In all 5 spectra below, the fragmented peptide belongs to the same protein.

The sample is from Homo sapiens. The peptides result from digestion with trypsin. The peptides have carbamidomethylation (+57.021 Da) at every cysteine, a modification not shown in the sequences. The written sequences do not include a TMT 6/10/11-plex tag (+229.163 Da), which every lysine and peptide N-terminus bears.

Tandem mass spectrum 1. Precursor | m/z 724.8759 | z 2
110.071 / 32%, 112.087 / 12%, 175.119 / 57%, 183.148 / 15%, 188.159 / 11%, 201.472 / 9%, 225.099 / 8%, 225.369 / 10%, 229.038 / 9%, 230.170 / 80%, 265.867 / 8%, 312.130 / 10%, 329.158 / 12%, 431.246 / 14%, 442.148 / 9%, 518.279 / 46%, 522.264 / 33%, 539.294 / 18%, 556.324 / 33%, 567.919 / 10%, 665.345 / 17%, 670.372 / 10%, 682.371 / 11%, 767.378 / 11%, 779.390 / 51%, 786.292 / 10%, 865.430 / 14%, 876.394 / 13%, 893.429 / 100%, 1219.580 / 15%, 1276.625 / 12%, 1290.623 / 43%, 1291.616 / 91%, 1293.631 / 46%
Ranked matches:
  SNSFNNPLGNR [high]
Interpreted peaks:
175.12,y1 +R
556.32,y5
670.37,y6 +N
431.25,b2 +SN
518.28,b3 +S
665.35,b4 +F
779.39,b5 +N
893.43,b6 +N
329.16,y3-NH3
539.29,y5-NH3
767.38,y7-NH3
876.39,b6-NH3
112.09,Imm-R-NH3
230.17,intact tag

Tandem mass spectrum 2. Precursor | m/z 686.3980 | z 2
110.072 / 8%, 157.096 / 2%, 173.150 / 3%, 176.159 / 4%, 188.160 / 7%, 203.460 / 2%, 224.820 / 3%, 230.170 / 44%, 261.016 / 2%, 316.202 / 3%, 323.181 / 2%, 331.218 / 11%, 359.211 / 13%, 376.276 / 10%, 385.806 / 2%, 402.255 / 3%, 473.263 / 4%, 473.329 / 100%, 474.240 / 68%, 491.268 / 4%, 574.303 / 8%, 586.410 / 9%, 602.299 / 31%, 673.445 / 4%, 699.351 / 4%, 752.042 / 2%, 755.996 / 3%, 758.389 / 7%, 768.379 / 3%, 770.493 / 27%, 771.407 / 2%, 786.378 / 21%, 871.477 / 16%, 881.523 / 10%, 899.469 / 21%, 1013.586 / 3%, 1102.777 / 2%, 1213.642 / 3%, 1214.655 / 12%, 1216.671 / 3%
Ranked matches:
  EDQPSLPK [high]
Interpreted peaks:
376.28,y1 +K
473.33,y2 +P
586.41,y3 +L
673.45,y4 +S
770.49,y5 +P
1013.59,y7 +DQ
359.21,b1 +E
474.24,b2 +D
602.30,b3 +Q
699.35,b4 +P
786.38,b5 +S
899.47,b6 +L
881.52,y6-NH3
768.38,b5-H2O
331.22,a1
574.30,a3
758.39,a5
871.48,a6
230.17,intact tag

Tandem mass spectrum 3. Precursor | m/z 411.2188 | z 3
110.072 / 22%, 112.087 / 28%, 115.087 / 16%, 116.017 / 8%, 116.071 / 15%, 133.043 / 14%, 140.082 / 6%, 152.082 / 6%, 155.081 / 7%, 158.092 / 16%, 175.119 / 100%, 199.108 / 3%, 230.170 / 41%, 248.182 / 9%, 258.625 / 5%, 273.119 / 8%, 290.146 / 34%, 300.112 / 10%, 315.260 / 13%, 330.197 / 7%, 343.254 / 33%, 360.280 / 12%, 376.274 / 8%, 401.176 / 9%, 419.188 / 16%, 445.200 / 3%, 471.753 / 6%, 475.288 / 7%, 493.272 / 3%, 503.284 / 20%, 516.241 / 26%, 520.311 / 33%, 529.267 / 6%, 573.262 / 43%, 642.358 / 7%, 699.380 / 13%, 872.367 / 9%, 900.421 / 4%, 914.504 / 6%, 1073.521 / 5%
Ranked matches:
  LCRGPEDR [high]
Interpreted peaks:
175.12,y1 +R
290.15,y2 +D
419.19,y3 +E
516.24,y4 +P
258.63,y4(2+)
573.26,y5 +G
445.20,y7(2+) +CR
343.25,b1 +L
503.28,b2 +C
330.20,b3(2+) +R
471.75,b6(2+) +GPE
529.27,b7(2+) +D
158.09,y1-NH3
273.12,y2-NH3
401.18,y3-H2O
872.37,y7-NH3
642.36,b3-NH3
699.38,b4-NH3
315.26,a1
475.29,a2
155.08,int(GP)
112.09,Imm-R-NH3
133.04,Imm-C(cam)
230.17,intact tag

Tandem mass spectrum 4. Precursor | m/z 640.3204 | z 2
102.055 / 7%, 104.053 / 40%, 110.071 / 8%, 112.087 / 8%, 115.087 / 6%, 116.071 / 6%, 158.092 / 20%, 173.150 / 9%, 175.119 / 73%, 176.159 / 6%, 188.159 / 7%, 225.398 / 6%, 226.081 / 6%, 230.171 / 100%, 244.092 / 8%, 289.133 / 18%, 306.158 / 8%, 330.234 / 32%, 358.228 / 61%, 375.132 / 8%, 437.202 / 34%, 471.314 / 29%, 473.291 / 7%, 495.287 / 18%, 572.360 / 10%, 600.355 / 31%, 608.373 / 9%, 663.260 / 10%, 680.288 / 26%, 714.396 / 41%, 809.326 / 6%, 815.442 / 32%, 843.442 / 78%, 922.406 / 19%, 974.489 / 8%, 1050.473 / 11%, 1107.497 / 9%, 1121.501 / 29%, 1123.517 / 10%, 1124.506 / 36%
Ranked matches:
  QLENEMMR [high]
Interpreted peaks:
175.12,y1 +R
306.16,y2 +M
437.20,y3 +M
680.29,y5 +NE
809.33,y6 +E
922.41,y7 +L
358.23,b1 +Q
471.31,b2 +L
600.36,b3 +E
714.40,b4 +N
843.44,b5 +E
974.49,b6 +M
158.09,y1-NH3
289.13,y2-NH3
663.26,y5-NH3
330.23,a1
572.36,a3
815.44,a5
226.08,int(EN-H2O)
244.09,int(EN)
375.13,int(NEM)
102.06,Imm-E
104.05,Imm-M
112.09,Imm-R-NH3
230.17,intact tag

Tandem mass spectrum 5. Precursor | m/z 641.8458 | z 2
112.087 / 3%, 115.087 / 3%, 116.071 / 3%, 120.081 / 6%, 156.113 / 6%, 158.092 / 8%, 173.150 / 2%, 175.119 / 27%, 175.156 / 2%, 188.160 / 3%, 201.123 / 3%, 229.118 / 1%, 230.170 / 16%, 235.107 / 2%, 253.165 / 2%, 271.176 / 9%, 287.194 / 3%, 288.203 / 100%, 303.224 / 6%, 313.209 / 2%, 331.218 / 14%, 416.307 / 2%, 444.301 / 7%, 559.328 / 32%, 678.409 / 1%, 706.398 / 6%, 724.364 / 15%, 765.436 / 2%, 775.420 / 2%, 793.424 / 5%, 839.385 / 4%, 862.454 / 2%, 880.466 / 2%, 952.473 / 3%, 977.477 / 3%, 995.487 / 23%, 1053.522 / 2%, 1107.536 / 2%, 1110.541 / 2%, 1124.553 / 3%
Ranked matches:
  TIDFSSDLR [high]
Interpreted peaks:
175.12,y1 +R
288.20,y2 +L
724.36,y6
839.39,y7 +D
952.47,y8 +I
331.22,b1 +T
444.30,b2 +I
559.33,b3 +D
706.40,b4 +F
793.42,b5 +S
880.47,b6 +S
995.49,b7 +D
158.09,y1-NH3
271.18,y2-NH3
775.42,b5-H2O
862.45,b6-H2O
977.48,b7-H2O
303.22,a1
416.31,a2
765.44,a5
201.12,int(ID-CO)
229.12,int(ID)
235.11,int(FS)
112.09,Imm-R-NH3
120.08,Imm-F
230.17,intact tag

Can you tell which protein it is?
Serine/threonine-protein kinase LATS1 (LATS1, O95835).

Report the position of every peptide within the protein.
SNSFNNPLGNR (462-472), EDQPSLPK (582-589), QLENEMMR (663-670), LCRGPEDR (988-995), TIDFSSDLR (1012-1020).

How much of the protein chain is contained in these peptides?
4%, that is 44 of 1130 residues.